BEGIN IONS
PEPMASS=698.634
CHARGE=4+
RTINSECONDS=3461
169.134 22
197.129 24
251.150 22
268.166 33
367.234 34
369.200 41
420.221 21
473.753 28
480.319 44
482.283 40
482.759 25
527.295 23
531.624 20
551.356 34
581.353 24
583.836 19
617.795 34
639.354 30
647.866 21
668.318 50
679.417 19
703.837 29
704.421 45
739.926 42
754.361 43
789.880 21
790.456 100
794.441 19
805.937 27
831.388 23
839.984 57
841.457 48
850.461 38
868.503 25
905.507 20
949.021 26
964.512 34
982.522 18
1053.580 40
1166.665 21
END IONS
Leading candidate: PVAVLAQDTSMVTALQLGQSSLVLGHR
Est. probability: 0.99
Chemical formula: C121H207N35O38S | Species: Homo sapiens | Neutral mass: 2790.507 Da | Order taken from the database: P1-V2, A14-L15, G18-Q19, S20-L22, G25-R27
Ions assigned: 169.13 [a2], 197.13 [b2], 268.17 [b3], 367.23 [b4], 369.20 [y3], 480.32 [b5], 482.28 [y4], 527.30 [y10 2+], 551.36 [b6], 581.35 [y5], 583.84 [y11 2+], 639.35 [y12-NH3 2+], 647.87 [y12 2+], 679.42 [b7], 739.93 [y14 2+], 790.46 [y15 2+], 794.44 [b8], 839.98 [y16 2+], 868.50 [y8], 905.51 [y17 2+], 949.02 [y18 2+], 964.51 [b10-H2O], 982.52 [b10], 1053.58 [y10], 1166.67 [y11]

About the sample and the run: This sample is of Homo sapiens origin. Digestion of the proteins employed trypsin. The spectra were recorded with HCD fragmentation.